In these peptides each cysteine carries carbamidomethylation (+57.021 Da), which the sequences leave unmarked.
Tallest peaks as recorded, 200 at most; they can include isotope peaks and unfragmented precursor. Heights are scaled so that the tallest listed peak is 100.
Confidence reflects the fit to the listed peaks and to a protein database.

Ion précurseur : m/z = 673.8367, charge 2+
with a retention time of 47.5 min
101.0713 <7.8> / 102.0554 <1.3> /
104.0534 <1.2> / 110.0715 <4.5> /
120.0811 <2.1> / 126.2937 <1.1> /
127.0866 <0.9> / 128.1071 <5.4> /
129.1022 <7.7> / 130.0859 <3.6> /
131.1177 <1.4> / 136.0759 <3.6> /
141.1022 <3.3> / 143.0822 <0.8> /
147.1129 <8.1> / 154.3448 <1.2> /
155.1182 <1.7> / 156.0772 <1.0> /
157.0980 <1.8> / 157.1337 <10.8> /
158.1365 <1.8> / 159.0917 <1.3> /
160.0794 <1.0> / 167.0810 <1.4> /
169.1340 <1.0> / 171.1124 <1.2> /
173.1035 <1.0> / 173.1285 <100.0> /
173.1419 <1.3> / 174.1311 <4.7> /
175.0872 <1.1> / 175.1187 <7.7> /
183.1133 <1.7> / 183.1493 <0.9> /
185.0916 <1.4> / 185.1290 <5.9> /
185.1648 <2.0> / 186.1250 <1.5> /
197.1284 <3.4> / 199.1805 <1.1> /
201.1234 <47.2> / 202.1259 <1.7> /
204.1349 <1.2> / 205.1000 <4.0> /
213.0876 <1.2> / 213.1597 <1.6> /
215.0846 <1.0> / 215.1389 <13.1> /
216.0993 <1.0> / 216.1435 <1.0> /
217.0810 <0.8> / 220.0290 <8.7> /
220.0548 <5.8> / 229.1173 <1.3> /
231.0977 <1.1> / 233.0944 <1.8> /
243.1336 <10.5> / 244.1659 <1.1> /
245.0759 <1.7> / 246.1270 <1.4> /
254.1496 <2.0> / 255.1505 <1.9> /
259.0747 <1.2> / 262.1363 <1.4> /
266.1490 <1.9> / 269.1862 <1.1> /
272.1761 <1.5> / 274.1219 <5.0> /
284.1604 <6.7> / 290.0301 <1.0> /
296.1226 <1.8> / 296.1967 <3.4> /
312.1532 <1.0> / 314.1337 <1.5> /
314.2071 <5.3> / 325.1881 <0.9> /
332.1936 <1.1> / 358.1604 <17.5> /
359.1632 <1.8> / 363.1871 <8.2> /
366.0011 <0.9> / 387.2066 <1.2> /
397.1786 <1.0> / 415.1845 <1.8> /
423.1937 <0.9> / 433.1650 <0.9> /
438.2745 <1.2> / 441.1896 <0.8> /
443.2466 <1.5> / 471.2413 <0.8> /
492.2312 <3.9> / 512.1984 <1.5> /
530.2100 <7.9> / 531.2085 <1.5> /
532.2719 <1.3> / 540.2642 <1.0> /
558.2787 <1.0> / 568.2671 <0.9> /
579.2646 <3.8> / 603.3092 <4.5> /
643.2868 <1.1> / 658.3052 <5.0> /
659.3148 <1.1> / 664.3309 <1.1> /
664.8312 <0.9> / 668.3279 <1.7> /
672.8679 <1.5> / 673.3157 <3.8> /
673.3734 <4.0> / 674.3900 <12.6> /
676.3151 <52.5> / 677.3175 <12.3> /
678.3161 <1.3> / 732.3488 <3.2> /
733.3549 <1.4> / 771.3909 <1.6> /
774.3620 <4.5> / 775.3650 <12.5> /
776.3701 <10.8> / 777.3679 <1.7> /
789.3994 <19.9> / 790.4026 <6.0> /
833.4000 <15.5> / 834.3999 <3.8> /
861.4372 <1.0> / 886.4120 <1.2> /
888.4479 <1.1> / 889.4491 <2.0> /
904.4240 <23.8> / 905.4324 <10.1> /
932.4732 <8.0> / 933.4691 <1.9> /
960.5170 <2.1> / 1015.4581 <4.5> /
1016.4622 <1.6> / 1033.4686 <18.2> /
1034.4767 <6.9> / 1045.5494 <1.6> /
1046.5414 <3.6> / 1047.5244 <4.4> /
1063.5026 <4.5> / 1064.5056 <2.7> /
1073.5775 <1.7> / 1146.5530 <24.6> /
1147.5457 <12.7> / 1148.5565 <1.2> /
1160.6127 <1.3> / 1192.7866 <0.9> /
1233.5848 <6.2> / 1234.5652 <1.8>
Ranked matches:
* TVLEDLPSETDK (0.99)
Monoisotopic mass: 1345.6613 Da
Share of listed intensity explained: 62%
Bond coverage: 10 of 11
Source protein: GH05406p (mRpS30, Q9VXP3)
Location: 103-114
Measured neutral mass: 1345.659 Da
Residues the ladder does not order: T1-V2
Ions assigned: 102.0554 -> imm. E, 129.1022 -> y1-H2O, 130.0859 -> y1-NH3, 147.1129 -> y1, 157.0980 -> PS-CO internal, 167.0810 -> PS-H2O internal, 173.1285 -> a2, 174.1311 -> a2 isotope, 183.1133 -> b2-H2O, 185.0916 -> PS internal, 185.1648 -> VL-CO internal, 201.1234 -> b2, 202.1259 -> b2 isotope, 213.0876 -> ET-H2O internal, 213.1597 -> VL internal, 215.1389 -> LE-CO internal, 216.1435 -> LE-CO internal isotope, 217.0810 -> SE internal, 229.1173 -> DL internal, 231.0977 -> ET internal, 243.1336 -> LE internal, 245.0759 -> ED internal, 262.1363 -> y2, 296.1226 -> PSE-H2O internal, 296.1967 -> b3-H2O, 314.1337 -> PSE internal, 314.2071 -> b3, 358.1604 -> LED internal, 359.1632 -> LED internal isotope, 363.1871 -> y3, 415.1845 -> PSET internal, 443.2466 -> b4, 471.2413 -> LEDL internal, 492.2312 -> y4, 530.2100 -> PSETD internal, 531.2085 -> PSETD internal isotope, 540.2642 -> b5-H2O, 558.2787 -> b5, 579.2646 -> y5, 658.3052 -> y6-H2O, 659.3148 -> y6-H2O isotope, 676.3151 -> y6, 677.3175 -> y6 isotope, 678.3161 -> y6 2nd isotope, 771.3909 -> y7-H2O, 789.3994 -> y7, 790.4026 -> y7 isotope, 886.4120 -> y8-H2O, 904.4240 -> y8, 905.4324 -> y8 isotope, 1015.4581 -> y9-H2O, 1016.4622 -> y9-H2O isotope, 1033.4686 -> y9, 1034.4767 -> y9 isotope, 1146.5530 -> y10

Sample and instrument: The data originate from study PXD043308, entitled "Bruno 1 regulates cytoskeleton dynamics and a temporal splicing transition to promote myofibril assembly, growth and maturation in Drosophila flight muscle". Species sampled: Drosophila melanogaster. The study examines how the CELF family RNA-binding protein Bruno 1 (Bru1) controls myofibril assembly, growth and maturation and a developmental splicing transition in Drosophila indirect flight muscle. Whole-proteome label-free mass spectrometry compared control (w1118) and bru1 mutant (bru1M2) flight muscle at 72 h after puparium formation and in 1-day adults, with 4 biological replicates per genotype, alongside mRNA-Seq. Sample conditions: material: flight muscle. The proteins underwent trypsin digestion. Fragmentation: HCD; instrument: Q Exactive HF.